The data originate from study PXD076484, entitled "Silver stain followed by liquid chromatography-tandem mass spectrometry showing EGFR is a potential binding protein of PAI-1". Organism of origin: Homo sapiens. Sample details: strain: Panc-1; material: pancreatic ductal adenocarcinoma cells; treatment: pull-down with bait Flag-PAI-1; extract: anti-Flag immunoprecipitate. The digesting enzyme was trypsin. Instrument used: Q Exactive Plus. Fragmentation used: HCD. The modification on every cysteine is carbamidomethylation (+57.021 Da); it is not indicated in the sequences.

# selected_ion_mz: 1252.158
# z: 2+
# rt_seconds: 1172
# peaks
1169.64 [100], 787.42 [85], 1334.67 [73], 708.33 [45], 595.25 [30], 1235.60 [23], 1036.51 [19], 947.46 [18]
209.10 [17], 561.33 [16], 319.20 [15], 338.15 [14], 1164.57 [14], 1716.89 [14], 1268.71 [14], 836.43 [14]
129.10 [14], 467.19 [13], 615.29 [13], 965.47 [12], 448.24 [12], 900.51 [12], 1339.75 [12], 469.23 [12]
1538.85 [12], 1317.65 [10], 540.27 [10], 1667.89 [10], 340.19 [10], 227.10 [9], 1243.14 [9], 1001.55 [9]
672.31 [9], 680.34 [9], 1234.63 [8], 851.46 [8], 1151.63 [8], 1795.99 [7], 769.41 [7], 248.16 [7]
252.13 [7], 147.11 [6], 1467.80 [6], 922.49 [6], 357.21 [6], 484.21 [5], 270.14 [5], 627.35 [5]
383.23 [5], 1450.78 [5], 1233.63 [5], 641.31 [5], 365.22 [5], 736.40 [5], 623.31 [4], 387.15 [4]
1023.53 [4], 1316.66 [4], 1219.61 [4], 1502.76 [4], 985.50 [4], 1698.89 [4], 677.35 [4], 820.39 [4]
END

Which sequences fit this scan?
AHEEQLKEAQAVPATLPELEATK, probability 99%

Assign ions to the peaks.
- 147.11: y1
- 248.16: y2
- 319.20: y3
- 448.24: y4
- 561.33: y5
- 787.42: y7
- 900.51: y8
- 1001.55: y9
- 1169.64: y11
- 1268.71: y12
- 1339.75: y13
- 1467.80: y14
- 1538.85: y15
- 1667.89: y16
- 1795.99: y17
- 209.10: b2
- 338.15: b3
- 467.19: b4
- 595.25: b5
- 708.33: b6
- 836.43: b7
- 965.47: b8
- 1036.51: b9
- 1164.57: b10
- 1235.60: b11
- 1334.67: b12
- 1502.76: b14
- 1716.89: b16
- 129.10: y1-H2O
- 769.41: y7-H2O
- 1151.63: y11-H2O
- 1450.78: y14-NH3
- 947.46: b8-H2O
- 1316.66: b12-H2O
- 1317.65: b12-NH3
- 1698.89: b16-H2O
- 680.34: a6
- 1243.14: parent-H2O++
- 227.10: PE internal
- 252.13: PAT-H2O internal
- 270.14: PAT internal
- 340.19: LPE internal
- 383.23: PATL internal
- 387.15: EEQ internal
- 469.23: PELE internal
- 540.27: PELEA internal
- 641.31: PELEAT internal